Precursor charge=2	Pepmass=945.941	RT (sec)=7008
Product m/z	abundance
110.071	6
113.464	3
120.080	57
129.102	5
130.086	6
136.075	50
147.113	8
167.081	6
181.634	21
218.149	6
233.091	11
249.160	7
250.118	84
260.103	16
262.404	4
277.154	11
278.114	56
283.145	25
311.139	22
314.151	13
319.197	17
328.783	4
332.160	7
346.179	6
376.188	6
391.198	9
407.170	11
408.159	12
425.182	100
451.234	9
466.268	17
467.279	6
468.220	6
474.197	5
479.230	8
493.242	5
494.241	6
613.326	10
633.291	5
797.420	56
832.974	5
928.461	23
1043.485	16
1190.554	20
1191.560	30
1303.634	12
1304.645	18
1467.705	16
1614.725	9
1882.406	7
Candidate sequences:
1. NYFYLFDMPSFFTAK - very high, 99%
Modified residues: none
Formula: C94H123N17O23S
Theoretical neutral mass: 1889.8698 Da
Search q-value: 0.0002
Peak identities: 147.113 (y1); 218.149 (y2); 319.197 (y3); 466.268 (y4); 613.326 (y5); 797.420 (y7); 928.461 (y8); 1043.485 (y9); 1190.554 (y10); 1303.634 (y11); 278.114 (b2); 425.182 (b3); 129.102 (y1-H2O); 130.086 (y1-NH3); 260.103 (b2-H2O); 407.170 (b3-H2O); 408.159 (b3-NH3); 250.118 (a2); 249.160 (int YL-CO); 277.154 (int YL); 283.145 (int YF-CO); 311.139 (int YF); 314.151 (int PSF-H2O); 332.160 (int PSF); 376.188 (int LFD); 479.230 (int PSFF); 120.080 (Imm-F); 136.075 (Imm-Y); 1304.645 (y11 iso1)

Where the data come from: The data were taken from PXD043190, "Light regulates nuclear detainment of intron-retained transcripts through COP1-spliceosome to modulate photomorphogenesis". The sample was taken from Arabidopsis thaliana. Recorded for this sample: genotype: DCS3 overexpression (HA tag); treatment: immunoprecipitation bait DCS3 (HA tag). The proteins had been digested by trypsin. Fragmentation: HCD; instrument: Orbitrap Fusion.